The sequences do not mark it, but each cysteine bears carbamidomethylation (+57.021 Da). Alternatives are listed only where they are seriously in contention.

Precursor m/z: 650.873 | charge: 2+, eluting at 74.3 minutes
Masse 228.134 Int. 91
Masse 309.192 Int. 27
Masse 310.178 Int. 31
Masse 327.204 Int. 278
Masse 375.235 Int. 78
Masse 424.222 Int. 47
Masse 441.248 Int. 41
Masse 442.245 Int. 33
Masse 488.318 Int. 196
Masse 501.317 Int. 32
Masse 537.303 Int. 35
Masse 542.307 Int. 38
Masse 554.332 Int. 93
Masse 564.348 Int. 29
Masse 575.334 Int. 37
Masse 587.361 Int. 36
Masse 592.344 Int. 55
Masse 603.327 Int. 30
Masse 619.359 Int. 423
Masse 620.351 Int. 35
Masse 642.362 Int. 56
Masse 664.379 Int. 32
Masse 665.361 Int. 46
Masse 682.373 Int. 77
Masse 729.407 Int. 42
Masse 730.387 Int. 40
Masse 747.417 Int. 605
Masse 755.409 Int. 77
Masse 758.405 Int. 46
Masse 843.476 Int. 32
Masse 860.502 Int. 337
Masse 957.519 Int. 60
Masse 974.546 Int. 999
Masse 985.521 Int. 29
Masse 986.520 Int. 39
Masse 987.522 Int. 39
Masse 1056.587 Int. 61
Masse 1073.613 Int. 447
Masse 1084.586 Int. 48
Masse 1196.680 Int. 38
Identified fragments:
mz,ion
375.24,y3 +SLR
488.32,y4 +L
619.36,y5 +M
747.42,y6 +Q
860.50,y7 +L
974.55,y8 +N
1073.61,y9 +V
537.30,y9^2
228.13,b2 +NL
327.20,b3 +V
441.25,b4 +N
554.33,b5 +L
729.41,y6-H2O
730.39,y6-NH3
843.48,y7-NH3
957.52,y8-NH3
1056.59,y9-NH3
309.19,b3-H2O
424.22,b4-NH3
664.38,b6-H2O
665.36,b6-NH3
642.36,parent-NH3^2
Putative peptide: NLVNLQMLSLR
Certainty: 99%
Elemental formula: C56H101N17O16S; Monoisotopic mass: 1299.7333 Da; Explained intensity: 84%; Backbone bonds with an ion: 7 of 10; Precursor neutral mass: 1299.731 Da

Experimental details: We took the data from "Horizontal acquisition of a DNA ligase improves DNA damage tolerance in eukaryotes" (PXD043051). The specimen is from Adineta vaga. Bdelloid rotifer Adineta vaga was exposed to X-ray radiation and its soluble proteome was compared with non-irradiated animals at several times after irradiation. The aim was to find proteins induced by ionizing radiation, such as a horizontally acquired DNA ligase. Sample conditions: material: whole animal soluble protein extract. Cleaved with trypsin. Recorded on timsTOF Pro.